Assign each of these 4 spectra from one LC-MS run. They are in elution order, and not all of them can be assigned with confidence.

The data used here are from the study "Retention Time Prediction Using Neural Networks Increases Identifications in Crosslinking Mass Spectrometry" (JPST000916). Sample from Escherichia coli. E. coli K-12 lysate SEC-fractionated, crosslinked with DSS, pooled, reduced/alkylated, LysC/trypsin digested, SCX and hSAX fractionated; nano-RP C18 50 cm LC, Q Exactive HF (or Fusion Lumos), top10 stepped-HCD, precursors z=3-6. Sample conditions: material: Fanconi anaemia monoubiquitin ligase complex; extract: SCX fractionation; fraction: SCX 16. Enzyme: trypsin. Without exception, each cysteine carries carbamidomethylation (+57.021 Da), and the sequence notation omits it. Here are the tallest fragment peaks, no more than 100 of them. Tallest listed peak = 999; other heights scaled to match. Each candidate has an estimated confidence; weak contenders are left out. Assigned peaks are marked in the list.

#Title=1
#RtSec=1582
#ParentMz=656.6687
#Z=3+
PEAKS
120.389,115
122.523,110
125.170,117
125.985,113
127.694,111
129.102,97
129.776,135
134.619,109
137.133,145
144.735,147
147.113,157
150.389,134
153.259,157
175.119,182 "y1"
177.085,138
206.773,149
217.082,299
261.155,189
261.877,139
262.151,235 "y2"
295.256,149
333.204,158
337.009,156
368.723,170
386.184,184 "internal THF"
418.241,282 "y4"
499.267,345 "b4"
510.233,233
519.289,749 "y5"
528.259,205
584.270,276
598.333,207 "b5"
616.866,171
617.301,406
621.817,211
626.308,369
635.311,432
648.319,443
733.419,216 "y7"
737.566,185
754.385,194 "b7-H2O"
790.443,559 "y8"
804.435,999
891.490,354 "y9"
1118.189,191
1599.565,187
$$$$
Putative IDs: {"ITHFVSSM(ox)GTTGTITGVSR": "very high"}

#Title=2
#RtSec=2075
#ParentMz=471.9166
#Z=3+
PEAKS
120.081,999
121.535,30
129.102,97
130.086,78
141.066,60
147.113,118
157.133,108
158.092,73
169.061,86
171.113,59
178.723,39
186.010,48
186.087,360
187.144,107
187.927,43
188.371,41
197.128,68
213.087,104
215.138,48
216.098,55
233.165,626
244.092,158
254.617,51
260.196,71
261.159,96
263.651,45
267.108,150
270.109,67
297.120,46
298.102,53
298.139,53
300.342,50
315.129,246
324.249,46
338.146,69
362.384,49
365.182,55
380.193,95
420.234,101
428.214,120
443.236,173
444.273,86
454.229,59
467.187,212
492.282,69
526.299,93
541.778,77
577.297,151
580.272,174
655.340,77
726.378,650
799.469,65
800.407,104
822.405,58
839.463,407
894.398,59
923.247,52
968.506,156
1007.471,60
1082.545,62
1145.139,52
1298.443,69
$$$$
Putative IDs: not identified

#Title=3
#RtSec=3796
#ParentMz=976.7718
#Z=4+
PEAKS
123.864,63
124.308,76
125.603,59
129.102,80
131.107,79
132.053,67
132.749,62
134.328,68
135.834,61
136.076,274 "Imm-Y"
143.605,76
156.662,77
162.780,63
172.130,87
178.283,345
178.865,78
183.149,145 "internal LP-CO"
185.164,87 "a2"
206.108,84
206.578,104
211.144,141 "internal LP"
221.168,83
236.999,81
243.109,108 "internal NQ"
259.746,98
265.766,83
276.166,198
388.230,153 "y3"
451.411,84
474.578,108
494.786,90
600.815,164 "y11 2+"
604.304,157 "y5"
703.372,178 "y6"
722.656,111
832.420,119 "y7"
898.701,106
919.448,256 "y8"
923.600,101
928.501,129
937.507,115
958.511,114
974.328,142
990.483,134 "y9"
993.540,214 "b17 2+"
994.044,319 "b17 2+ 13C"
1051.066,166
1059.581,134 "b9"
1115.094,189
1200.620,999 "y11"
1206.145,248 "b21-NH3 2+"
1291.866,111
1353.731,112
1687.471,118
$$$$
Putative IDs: {"IVLERSPTYWNNAKTVINQVTYLPIASEVTDVNR": "high"}

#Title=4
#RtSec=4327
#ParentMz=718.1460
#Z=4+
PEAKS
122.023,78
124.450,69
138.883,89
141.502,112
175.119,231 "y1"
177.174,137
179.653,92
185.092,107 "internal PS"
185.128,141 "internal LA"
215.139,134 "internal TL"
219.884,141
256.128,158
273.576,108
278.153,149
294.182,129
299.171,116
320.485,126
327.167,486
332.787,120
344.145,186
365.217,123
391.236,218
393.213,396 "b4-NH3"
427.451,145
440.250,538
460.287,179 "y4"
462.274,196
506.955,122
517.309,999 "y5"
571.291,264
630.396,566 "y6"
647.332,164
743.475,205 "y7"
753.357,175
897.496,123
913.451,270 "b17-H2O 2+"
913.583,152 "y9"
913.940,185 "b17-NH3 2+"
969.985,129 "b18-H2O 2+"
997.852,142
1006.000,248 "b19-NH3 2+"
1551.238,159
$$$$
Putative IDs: {"QPLAIPSDFGSVHHEVELAVLIGATLR": "low"}